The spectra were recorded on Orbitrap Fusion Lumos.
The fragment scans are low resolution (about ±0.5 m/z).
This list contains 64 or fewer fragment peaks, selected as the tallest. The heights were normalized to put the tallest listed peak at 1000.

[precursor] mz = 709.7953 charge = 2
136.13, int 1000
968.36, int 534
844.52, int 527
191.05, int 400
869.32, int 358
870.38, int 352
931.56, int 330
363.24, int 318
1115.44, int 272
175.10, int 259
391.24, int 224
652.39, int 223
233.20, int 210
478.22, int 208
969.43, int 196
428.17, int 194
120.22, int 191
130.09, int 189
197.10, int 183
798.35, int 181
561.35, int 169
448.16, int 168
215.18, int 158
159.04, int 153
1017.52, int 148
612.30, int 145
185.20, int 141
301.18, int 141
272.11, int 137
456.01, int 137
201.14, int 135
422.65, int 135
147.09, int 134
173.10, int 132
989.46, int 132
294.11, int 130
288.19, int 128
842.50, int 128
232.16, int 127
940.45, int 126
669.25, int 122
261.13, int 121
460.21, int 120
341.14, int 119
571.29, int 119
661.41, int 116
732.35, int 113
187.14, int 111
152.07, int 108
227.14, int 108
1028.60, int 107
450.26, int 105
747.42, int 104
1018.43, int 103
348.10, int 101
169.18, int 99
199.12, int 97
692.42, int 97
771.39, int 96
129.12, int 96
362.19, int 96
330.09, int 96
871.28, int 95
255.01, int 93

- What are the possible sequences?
  1. DRDS(+79.97)DEAVFLTA, very high

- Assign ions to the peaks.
  191.05 y2; 652.39 y11^2+; 272.11 b2; 669.25 b5; 798.35 b6; 869.32 b7; 968.36 b8; 1115.44 b9; 173.10 y2-H2O; 571.29 b5-H3PO4; 771.39 b7-H3PO4; 1017.52 b9-H3PO4; 120.22 imm. F; 969.43 b8 M+1; 1018.43 b9-H3PO4 M+1

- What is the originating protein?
  Phosphatidylinositol-3-phosphate phosphatase MTMR7 (Mtmr7, Q9Z2C9), residues 649 to 660.